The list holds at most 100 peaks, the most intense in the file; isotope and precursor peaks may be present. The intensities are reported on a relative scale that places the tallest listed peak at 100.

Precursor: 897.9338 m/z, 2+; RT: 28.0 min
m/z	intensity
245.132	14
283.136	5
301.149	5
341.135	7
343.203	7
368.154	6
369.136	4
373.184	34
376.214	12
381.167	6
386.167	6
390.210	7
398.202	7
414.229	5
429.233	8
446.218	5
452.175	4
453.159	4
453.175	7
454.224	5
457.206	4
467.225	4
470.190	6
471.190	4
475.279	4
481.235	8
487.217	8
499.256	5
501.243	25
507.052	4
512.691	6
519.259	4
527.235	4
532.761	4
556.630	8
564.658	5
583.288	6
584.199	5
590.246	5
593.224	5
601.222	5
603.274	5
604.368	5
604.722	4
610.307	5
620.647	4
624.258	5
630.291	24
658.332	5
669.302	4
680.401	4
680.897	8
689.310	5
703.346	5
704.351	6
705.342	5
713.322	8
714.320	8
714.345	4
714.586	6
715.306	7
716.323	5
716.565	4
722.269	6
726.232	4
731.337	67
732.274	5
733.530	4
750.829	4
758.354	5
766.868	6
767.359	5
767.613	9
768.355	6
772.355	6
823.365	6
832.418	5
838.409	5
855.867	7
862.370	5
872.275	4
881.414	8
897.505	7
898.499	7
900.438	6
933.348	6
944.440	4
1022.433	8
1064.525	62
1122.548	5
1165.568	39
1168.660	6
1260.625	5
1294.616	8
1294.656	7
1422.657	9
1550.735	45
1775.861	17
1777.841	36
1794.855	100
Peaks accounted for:
mz,ion
245.132,b2
368.154,int. QQE-H2O
373.184,b3
376.214,y4
386.167,int. QQE
475.279,y5
501.243,b4
532.761,y10(2+)
583.288,y11(2+)
590.246,int. PDDYV
630.291,b5
689.310,int. PDDYVV
703.346,a6
713.322,b6-H2O
731.337,b6
766.868,y14-H2O(2+)
767.359,y14-NH3(2+)
832.418,y15(2+)
1064.525,y10
1165.568,y11
1294.616,y12
1422.657,y13
1550.735,y14
1794.855,precursor
What it could be:
#1 MLQQETPDDYVVATGK | 0.99
Modifications: none
Elemental formula: C77H123N19O28S
Intensity explained: 52%
Cleavages seen: 8 of 15
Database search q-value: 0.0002
Source protein: GDP-mannose 4,6-dehydratase (gmd, O85352)
Position in protein: 235-250
Neutral mass: 1793.853 Da

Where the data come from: Taxonomy: Caulobacter vibrioides NA1000. The digesting enzyme was trypsin. Analysis was carried out on timsTOF Pro.